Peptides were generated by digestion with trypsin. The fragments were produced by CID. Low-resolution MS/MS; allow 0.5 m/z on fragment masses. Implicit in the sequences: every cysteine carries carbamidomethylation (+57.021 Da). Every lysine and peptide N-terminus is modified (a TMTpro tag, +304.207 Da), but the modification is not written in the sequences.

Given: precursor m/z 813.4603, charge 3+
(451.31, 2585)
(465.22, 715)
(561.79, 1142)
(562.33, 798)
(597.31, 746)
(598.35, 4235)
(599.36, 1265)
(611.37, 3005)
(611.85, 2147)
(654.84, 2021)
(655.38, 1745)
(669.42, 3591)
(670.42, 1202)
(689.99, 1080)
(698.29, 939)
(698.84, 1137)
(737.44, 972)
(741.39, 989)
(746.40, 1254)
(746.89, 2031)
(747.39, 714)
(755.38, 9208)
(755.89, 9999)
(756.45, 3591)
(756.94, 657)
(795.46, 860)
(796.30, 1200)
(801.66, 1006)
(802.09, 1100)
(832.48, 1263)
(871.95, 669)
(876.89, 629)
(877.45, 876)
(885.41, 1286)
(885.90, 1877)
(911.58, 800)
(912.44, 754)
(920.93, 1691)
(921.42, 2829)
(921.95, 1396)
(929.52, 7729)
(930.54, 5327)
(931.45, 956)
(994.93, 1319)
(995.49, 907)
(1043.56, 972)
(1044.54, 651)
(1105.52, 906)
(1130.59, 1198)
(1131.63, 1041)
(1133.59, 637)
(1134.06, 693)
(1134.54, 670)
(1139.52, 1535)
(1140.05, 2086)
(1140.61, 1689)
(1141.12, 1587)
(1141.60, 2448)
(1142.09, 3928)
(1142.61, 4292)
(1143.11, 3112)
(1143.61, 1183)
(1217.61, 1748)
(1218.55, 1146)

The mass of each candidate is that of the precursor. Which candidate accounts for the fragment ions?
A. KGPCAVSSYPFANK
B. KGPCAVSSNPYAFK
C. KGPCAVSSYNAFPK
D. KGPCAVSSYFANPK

Final answer: B, KGPCAVSSNPYAFK. In terms of matched b and y ions, the counts are 10 for A, 18 for B, 10 for C and 10 for D.

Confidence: 99%
Peak annotations: y1 +K at 451.31, y2 +F at 598.35, y3 +A at 669.42, y4 +Y at 832.48, y5 +P at 929.52, y5^2 at 465.22, y6 +N at 1043.56, y7 +S at 1130.59, y8 +S at 1217.61, b1 +K at 737.44, b5^2 at 561.79, b6^2 +V at 611.37, b7^2 +S at 654.84, b8^2 +S at 698.84, b9^2 +N at 755.89, b11^2 +PY at 885.41, b12^2 +A at 920.93, b9-H2O^2 at 746.40, y2+i at 599.36, y3+i at 670.42, y5+i at 930.54, y6+i at 1044.54, y7+i at 1131.63, y8+i at 1218.55